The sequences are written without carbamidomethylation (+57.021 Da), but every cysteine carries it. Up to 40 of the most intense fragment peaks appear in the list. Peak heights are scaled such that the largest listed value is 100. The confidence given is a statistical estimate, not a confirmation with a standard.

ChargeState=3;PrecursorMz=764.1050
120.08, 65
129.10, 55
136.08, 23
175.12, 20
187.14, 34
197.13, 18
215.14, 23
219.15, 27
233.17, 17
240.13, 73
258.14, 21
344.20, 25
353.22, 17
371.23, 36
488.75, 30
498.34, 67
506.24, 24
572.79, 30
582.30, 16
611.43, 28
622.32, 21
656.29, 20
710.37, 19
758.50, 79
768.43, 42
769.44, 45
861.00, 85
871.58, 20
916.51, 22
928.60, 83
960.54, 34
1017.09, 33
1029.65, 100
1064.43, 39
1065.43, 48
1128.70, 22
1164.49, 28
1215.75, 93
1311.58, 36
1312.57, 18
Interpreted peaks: 175.12 -> y1; 498.34 -> y4; 611.43 -> y5; 758.50 -> y6; 871.58 -> y7; 928.60 -> y8; 1029.65 -> y9; 1128.70 -> y10; 1215.75 -> y11; 861.00 -> y16++; 960.54 -> y18++; 1017.09 -> y19++; 488.75 -> b9++; 710.37 -> b14++; 916.51 -> y17-NH3++; 572.79 -> b11-H2O++; 622.32 -> b12-H2O++; 240.13 -> int(VTG-H2O); 258.14 -> int(VTG); 371.23 -> int(VTGI); 506.24 -> int(PGDHV); 120.08 -> immonium F
Plausible peptides: {"TRIAQPGDHVSVTGIFLPILR": 0.99}
Modified residues: none
Chemical formula: C104H172N30O28
Monoisotopic mass: 2289.2957 Da
Precursor mass error: -1.1 ppm
From protein: DNA replication licensing factor MCM7 (MCM7, P33993)
Location: 262-282
Protein's organism: Homo sapiens

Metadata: The sample was sourced from Homo sapiens. Fragmentation | HCD.